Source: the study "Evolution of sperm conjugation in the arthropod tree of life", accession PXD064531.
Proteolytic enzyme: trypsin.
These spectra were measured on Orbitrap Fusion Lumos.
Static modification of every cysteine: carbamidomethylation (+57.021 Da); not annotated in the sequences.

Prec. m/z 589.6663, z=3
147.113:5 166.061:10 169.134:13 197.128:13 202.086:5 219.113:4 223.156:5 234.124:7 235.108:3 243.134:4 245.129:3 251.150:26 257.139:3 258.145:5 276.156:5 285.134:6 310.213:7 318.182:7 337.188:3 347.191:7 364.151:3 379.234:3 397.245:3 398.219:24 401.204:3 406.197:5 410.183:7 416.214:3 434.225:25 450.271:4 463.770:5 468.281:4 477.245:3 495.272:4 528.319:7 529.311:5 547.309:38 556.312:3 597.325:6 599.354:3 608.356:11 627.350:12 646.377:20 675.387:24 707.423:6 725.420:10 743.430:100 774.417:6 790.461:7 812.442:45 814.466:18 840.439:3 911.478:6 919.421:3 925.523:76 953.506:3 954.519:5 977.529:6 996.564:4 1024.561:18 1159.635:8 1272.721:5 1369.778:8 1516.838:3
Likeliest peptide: IHFPLVT[Dehydrated]YAPVISAEK
P(correct): 0.90
Precursor mass error: +0.2 ppm
Explained intensity: 64%
Observed mass: 1765.977 Da
Order taken from the database: I1-H2
Interpreted peaks:
* 743.430 = y7
* 547.309 = y5
* 251.150 = b2
* 434.225 = y4
* 398.219 = b3
* 646.377 = y6
* 814.466 = y8
* 1024.561 = b9
* 197.128 = int(PV)
* 169.134 = int(PV-CO)
* 627.350 = int(PLVT[Dehydrated]YA)
* 608.356 = b5
* 725.420 = y7-H2O
* 1369.778 = y13
* 1159.635 = y11
* 347.191 = y3
* 310.213 = int(PLV)
* 790.461 = b7
* 707.423 = b6
* 285.134 = int(HF)
* 597.325 = int(PVISAE)
* 977.529 = y9
* 258.145 = y2-H2O
* 147.113 = y1
* 1272.721 = y12
* 223.156 = a2
* 276.156 = y2
* 996.564 = a9
* 495.272 = b4
* 468.281 = int(PVISA)
* 1516.838 = y14
* 397.245 = int(PVIS)
* 416.214 = y4-H2O
* 235.108 = int(YA)
* 245.129 = int(FP)
* 401.204 = int(ISAE)
* 257.139 = int(HF-CO)
* 556.312 = int(PLVT[Dehydrated]Y)